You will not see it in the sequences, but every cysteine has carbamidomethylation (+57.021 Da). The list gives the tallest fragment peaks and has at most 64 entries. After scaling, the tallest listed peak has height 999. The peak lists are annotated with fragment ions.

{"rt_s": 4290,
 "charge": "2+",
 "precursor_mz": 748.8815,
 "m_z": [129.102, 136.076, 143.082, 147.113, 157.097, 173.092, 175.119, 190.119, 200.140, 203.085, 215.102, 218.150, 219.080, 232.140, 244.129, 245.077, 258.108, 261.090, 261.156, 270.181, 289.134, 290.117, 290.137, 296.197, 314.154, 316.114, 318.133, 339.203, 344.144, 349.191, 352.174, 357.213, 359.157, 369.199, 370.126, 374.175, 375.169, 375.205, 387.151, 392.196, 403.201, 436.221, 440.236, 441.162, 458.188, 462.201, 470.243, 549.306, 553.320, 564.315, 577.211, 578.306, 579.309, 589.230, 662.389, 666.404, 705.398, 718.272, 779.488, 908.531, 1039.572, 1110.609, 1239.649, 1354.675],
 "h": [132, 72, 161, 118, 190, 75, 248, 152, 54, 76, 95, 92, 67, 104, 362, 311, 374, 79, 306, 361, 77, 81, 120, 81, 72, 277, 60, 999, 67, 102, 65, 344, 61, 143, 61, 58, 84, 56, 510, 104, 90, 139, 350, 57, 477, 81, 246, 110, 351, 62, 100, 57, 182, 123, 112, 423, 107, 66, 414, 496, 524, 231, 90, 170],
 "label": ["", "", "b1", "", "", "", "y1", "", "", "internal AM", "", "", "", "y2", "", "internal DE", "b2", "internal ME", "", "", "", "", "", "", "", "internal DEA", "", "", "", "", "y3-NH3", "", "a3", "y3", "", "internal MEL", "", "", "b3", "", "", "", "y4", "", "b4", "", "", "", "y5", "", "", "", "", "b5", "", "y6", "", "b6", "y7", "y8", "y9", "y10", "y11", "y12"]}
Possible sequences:
1) [Carbamyl]-VDEAMELIIAHGR 99%
Mods: carbamylation on the N-terminus; Formula: C63H105N19O21S; Calculated monoisotopic mass: 1495.7453 Da; Mass error: +2.1 ppm; Explained intensity: 52%; Cleavages seen: 12 of 12; Precursor neutral mass: 1495.748 Da; Order not shown by the fragments: none

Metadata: Sample: Homo sapiens. Conditions of this sample: clinical group: histologically normal; time: adult; material: CD4+ T cells; extract: basic reversed-phase peptide fractionation; method: basic reversed-phase fractionation, LTQ Orbitrap Elite; fraction: 21. The digestion used trypsin. Tandem mass spectra were obtained by HCD.